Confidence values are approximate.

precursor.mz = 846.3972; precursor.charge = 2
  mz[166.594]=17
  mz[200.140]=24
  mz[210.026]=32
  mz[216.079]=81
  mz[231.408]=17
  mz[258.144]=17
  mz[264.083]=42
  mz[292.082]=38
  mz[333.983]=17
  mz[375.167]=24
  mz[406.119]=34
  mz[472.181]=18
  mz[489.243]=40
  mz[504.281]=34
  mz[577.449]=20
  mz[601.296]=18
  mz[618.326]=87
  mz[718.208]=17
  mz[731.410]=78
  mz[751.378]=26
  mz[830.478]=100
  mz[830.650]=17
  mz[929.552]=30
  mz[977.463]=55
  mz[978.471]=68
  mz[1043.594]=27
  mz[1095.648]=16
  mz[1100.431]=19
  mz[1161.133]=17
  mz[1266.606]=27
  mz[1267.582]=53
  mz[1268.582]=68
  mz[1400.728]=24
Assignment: C[+57.0215]MNDQNVVINTQQK
Chance of being right: 99%
Also possible: -
Modifications: carbamidomethylation on C1; Formula: C67H114N22O25S2; Monoisotopic mass: 1690.7767 Da; Error: +1.9 ppm; Bonds covered: 8 of 13; Neutral mass: 1690.780 Da; Peptide ends: one end was not made by the enzyme; Order not shown by the fragments: C1-M2, D4-Q5, T11-K14
Peaks accounted for: [(258.14, "y2-NH3"), (264.08, "a2"), (292.08, "b2"), (406.12, "b3"), (472.18, "int. NDQN"), (504.28, "y4"), (601.30, "y5-NH3"), (618.33, "y5"), (731.41, "y6"), (830.48, "y7"), (929.55, "y8"), (1043.59, "y9"), (1400.73, "y12")]

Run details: Recorded for this sample: organism: Plasmodium falciparum; strain: NF54; extract: streptavidin pull-down of biotinylated proteins; method: nanoLC-MS/MS Orbitrap Exploris 480 DDA positive mode. enzyme=trypsin. The peptide ions were fragmented by HCD.